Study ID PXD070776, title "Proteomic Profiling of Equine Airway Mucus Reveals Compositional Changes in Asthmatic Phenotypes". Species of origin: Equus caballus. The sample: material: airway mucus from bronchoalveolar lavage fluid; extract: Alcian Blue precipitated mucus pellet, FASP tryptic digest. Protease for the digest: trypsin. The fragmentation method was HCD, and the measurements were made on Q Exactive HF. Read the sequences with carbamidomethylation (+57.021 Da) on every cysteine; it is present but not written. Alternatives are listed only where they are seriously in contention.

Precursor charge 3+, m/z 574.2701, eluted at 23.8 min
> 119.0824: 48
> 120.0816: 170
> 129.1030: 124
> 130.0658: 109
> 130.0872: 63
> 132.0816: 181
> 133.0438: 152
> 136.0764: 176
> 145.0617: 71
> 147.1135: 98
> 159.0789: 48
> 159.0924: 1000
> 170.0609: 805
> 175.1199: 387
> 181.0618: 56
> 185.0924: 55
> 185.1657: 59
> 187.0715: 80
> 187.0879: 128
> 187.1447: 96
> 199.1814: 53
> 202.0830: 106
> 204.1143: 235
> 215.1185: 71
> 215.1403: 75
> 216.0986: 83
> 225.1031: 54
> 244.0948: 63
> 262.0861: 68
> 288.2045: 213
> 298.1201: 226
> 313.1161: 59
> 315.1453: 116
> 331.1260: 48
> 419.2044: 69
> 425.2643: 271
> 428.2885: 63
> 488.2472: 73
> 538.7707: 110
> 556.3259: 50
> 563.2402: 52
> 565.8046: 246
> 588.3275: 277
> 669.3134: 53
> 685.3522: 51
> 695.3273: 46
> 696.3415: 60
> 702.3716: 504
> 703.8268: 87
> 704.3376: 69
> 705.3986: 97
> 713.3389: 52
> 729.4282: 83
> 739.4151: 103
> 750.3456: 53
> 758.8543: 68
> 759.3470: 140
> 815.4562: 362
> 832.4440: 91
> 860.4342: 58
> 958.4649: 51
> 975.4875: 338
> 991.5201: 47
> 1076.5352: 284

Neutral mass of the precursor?
(m/z − 1.00728) × 3 = 1719.788 Da.

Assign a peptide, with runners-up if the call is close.
WQSGGETCLNYHIR (0.99)

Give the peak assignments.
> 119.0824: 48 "none"
> 120.0816: 170 "none"
> 129.1030: 124 "none"
> 130.0658: 109 "none"
> 130.0872: 63 "none"
> 132.0816: 181 "none"
> 133.0438: 152 "immonium C(cam)"
> 136.0764: 176 "immonium Y"
> 145.0617: 71 "int SG"
> 147.1135: 98 "none"
> 159.0789: 48 "int GE-CO"
> 159.0924: 1000 "immonium W"
> 170.0609: 805 "none"
> 175.1199: 387 "y1+"
> 181.0618: 56 "none"
> 185.0924: 55 "none"
> 185.1657: 59 "none"
> 187.0715: 80 "int GE"
> 187.0879: 128 "none"
> 187.1447: 96 "none"
> 199.1814: 53 "none"
> 202.0830: 106 "int SGG"
> 204.1143: 235 "none"
> 215.1185: 71 "none"
> 215.1403: 75 "none"
> 216.0986: 83 "int QS"
> 225.1031: 54 "none"
> 244.0948: 63 "int GGE"
> 262.0861: 68 "int TC"
> 288.2045: 213 "y2+"
> 298.1201: 226 "b2-NH3+"
> 313.1161: 59 "none"
> 315.1453: 116 "b2+"
> 331.1260: 48 "int SGGE"
> 419.2044: 69 "none"
> 425.2643: 271 "y3+"
> 428.2885: 63 "none"
> 488.2472: 73 "y7++"
> 538.7707: 110 "y8++"
> 556.3259: 50 "none"
> 563.2402: 52 "none"
> 565.8046: 246 "none"
> 588.3275: 277 "y4+"
> 669.3134: 53 "none"
> 685.3522: 51 "none"
> 695.3273: 46 "none"
> 696.3415: 60 "none"
> 702.3716: 504 "y5+"
> 703.8268: 87 "y12++"
> 704.3376: 69 "none"
> 705.3986: 97 "none"
> 713.3389: 52 "none"
> 729.4282: 83 "none"
> 739.4151: 103 "none"
> 750.3456: 53 "none"
> 758.8543: 68 "y13-H2O++"
> 759.3470: 140 "y13-NH3++"
> 815.4562: 362 "y6+"
> 832.4440: 91 "none"
> 860.4342: 58 "none"
> 958.4649: 51 "y7-NH3+"
> 975.4875: 338 "y7+"
> 991.5201: 47 "none"
> 1076.5352: 284 "y8+"

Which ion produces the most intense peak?
m/z 159.0924 corresponds to immonium W, i.e. the immonium ion of tryptophan.

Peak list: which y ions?
y1, y2, y3, y4, y5, y6, y7, y8 and y12.

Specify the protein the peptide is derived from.
Mucin 5AC, oligomeric mucus/gel-forming (A0A9L0SP35), residues 521 to 534.

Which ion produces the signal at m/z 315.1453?
The ion at m/z 315.1453 is b2+, corresponding to the first 2 residues (WQ), charge 1+.